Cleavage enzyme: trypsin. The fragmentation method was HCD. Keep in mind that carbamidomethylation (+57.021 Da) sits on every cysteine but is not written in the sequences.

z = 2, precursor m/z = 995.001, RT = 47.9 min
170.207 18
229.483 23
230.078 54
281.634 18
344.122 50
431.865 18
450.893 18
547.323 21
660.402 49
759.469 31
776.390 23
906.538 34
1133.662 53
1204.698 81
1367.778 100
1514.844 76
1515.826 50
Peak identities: y5 at 547.323, y6 at 660.402, y7 at 759.469, y8 at 906.538, y10 at 1133.662, y11 at 1204.698, y12 at 1367.778, y13 at 1514.844, b2 at 230.078, b3 at 344.122
Peptide call: NDNMFYANLFVLTALSR, probability 0.99
Share of listed intensity explained: 77%
Bond coverage: 10 of 16
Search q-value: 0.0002
Order not fixed by the main ion series: N1-D2, N8-L9, T13-R17